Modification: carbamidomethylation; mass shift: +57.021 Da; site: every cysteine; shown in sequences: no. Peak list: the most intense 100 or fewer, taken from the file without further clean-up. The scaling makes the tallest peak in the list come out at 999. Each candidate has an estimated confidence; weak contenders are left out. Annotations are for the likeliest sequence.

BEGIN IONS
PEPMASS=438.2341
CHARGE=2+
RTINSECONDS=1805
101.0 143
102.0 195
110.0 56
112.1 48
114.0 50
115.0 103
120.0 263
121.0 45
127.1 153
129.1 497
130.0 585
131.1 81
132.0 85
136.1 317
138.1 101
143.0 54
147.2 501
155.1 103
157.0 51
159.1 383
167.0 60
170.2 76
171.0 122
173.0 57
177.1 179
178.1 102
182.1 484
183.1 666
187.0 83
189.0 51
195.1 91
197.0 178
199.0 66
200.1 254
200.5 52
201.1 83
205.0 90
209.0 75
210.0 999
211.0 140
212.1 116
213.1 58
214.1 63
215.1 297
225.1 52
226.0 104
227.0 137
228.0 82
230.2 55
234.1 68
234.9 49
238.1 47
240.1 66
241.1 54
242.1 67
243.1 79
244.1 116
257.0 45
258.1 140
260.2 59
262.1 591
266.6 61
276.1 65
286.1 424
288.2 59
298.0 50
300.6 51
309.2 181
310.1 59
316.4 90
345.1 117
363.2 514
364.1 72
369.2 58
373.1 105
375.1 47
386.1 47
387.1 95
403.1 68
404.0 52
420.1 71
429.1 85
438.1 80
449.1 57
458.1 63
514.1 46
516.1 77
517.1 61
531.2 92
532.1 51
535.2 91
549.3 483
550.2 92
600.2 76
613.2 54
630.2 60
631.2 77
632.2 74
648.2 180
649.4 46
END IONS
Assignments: y(1) at 147.2 | y(2) at 262.1 | y(3) at 363.2 | y(4) at 549.3 | y(5) at 648.2 | y(1)-H2O at 129.1 | y(2)-H2O at 244.1 | b(2)-H2O at 210.0 | b(3)-H2O at 309.2 | a(1) at 101.0 | a(2) at 200.1 | parent-H2O 2+ at 429.1 | imm(W) at 159.1 | y(3) M+1 at 364.1 | y(4) M+1 at 550.2 | y(5) M+1 at 649.4
Suggested sequence: QVVWTDK [90%]
Error: -1.4 ppm
Explained intensity: 36%
Bond coverage: 5 of 6
Precursor neutral mass: 874.454 Da

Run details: The proteins were cleaved with trypsin. Fragmentation was carried out by HCD. Fragment tolerance: 0.5 m/z.